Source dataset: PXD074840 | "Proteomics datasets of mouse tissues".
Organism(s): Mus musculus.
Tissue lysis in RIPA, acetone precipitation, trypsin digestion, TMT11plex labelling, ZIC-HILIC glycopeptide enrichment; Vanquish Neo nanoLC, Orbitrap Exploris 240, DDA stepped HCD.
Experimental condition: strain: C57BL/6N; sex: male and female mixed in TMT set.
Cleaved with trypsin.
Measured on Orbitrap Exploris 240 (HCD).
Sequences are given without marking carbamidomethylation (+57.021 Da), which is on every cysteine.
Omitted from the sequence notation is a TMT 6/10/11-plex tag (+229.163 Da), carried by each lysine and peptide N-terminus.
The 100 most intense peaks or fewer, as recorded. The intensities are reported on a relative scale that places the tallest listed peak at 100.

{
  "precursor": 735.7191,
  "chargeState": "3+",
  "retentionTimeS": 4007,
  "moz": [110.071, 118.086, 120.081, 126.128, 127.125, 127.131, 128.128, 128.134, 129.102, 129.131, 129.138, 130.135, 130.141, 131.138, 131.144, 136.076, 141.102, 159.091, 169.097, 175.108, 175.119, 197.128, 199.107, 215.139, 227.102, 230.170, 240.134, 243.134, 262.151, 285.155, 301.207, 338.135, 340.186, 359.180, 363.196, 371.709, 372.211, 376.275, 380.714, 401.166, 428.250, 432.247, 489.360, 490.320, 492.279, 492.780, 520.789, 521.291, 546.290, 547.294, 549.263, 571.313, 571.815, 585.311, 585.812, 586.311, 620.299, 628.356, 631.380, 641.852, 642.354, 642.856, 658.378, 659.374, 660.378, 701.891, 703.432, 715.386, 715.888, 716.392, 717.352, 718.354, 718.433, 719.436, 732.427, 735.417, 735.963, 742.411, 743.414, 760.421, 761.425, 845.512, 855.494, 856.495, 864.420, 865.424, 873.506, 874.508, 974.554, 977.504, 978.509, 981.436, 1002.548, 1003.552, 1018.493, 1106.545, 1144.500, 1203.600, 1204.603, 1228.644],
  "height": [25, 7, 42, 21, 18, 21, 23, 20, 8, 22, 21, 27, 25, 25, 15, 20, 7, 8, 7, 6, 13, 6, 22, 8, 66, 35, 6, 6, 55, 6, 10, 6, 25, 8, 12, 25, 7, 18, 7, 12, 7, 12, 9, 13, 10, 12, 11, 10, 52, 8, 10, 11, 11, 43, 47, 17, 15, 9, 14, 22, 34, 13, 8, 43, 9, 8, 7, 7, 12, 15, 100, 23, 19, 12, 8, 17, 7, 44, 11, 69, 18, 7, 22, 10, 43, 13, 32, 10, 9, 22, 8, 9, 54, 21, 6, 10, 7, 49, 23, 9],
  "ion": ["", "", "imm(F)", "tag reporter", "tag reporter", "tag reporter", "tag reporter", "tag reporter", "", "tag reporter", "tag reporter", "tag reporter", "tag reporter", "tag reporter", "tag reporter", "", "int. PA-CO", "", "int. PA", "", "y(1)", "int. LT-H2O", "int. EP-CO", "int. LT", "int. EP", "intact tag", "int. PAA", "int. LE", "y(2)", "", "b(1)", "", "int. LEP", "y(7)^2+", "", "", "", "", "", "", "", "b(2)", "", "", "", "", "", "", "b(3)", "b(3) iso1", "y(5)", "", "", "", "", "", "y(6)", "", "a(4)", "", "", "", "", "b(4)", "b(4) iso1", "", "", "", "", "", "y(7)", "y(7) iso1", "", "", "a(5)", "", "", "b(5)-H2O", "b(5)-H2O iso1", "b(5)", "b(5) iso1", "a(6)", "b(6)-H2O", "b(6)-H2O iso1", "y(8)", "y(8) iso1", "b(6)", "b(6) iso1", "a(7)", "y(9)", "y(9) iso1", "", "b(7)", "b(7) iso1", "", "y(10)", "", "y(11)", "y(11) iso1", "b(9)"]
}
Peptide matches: {"AMNLTLEPEIFPAATDSR": "firm"}
Modifications: only the fixed ones
Molecular formula: C94[13C]4H158N23[15N]O31S
Calculated mass: 2204.1350 Da
Precursor error: +0.2 ppm
Share of listed intensity explained: 70%
Cleavages seen: 15 of 17
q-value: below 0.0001
Source protein: Aminoacylase-1 (Acy1, Q99JW2)
Residues: 333-350
Organism: Mus musculus
Observed mass: 2204.135 Da
Stretches of unproven order: A14-D16